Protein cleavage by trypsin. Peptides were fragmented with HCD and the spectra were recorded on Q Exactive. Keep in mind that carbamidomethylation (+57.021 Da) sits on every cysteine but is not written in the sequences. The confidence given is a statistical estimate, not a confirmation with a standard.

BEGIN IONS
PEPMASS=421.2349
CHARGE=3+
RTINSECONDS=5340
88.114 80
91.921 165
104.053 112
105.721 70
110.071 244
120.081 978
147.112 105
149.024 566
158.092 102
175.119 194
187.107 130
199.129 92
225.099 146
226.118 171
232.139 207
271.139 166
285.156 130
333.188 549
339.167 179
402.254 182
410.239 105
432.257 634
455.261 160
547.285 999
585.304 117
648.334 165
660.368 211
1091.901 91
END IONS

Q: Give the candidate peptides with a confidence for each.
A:
* VGNLAFLDVTGR (99%)

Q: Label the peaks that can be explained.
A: 120.08 imm F | 158.09 y1-NH3 | 175.12 y1 | 232.14 y2 | 271.14 b3 | 285.16 internal-GNL | 333.19 y3 | 432.26 y4 | 455.26 b5 | 547.29 y5 | 585.30 b6-NH3 | 660.37 y6

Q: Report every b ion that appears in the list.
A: b3 and b5.

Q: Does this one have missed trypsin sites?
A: Missed cleavages: none.

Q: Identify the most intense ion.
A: m/z 547.285: y5, the last 5 residues (DVTGR), charge 1+.

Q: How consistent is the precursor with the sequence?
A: Compared with the calculated m/z (421.2348), the error amounts to +0.2 ppm.